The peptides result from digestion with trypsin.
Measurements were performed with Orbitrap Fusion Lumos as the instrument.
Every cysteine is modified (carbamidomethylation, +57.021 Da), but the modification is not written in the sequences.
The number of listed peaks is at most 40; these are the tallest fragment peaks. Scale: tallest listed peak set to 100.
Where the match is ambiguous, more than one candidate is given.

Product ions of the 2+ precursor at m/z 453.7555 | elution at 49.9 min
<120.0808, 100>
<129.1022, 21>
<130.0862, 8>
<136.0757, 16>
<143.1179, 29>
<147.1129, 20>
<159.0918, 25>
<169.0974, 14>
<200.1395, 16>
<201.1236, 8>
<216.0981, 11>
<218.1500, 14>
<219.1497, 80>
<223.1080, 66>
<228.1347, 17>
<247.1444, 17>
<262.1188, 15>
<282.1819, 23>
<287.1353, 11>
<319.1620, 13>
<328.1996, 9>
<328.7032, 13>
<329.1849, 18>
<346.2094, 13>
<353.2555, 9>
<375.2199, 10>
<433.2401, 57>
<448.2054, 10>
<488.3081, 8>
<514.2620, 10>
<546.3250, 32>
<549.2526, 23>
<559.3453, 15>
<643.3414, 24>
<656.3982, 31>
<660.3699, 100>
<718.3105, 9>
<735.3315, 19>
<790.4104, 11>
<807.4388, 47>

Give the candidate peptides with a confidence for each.
VFNLSQAK
How sure: 99%

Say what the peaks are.
120.0808 immonium F; 129.1022 y1-H2O; 130.0862 y1-NH3; 147.1129 y1; 200.1395 y2-H2O; 201.1236 y2-NH3; 216.0981 SQ internal; 218.1500 y2; 219.1497 a2; 228.1347 NL internal; 247.1444 b2; 262.1188 FN internal; 287.1353 SQA internal; 328.1996 y3-H2O; 329.1849 y3-NH3; 346.2094 y3; 433.2401 y4; 546.3250 y5; 643.3414 y6-NH3; 660.3699 y6; 790.4104 y7-NH3; 807.4388 y7

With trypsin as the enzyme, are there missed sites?
Count: 0.

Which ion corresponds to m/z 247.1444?
m/z 247.1444 is labelled b2, which refers to the first 2 residues (VF), charge 1+.

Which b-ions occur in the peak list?
b2.